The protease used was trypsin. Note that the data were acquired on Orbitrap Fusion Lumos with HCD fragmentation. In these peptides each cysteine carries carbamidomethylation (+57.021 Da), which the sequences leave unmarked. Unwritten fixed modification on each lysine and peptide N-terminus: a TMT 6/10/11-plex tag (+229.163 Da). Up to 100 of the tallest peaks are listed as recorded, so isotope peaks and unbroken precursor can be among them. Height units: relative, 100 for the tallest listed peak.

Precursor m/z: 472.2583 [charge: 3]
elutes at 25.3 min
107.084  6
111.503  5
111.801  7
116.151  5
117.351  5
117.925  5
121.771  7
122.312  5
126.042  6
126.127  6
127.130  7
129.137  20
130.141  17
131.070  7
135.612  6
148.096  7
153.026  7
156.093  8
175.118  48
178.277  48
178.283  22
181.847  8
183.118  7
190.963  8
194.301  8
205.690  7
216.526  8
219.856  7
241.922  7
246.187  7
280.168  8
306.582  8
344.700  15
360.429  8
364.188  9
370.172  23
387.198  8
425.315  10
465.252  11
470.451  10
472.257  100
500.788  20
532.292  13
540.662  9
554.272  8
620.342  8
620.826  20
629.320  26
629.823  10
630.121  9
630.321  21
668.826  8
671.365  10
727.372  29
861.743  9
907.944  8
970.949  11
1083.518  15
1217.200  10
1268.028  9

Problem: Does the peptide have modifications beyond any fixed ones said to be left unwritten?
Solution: No reportable modification.

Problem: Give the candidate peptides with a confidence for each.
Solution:
1. TNSRPSGVPDR (0.98)

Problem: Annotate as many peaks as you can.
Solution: 175.12 y(1), 387.20 y(3), 727.37 y(7), 364.19 y(7)^2, 532.29 b(3), 344.70 b(4)^2, 465.25 b(7)^2, 620.83 b(10)^2, 370.17 y(3)-NH3, 671.37 b(4)-NH3, 472.26 p^3, 126.13 tag reporter, 127.13 tag reporter, 129.14 tag reporter, 130.14 tag reporter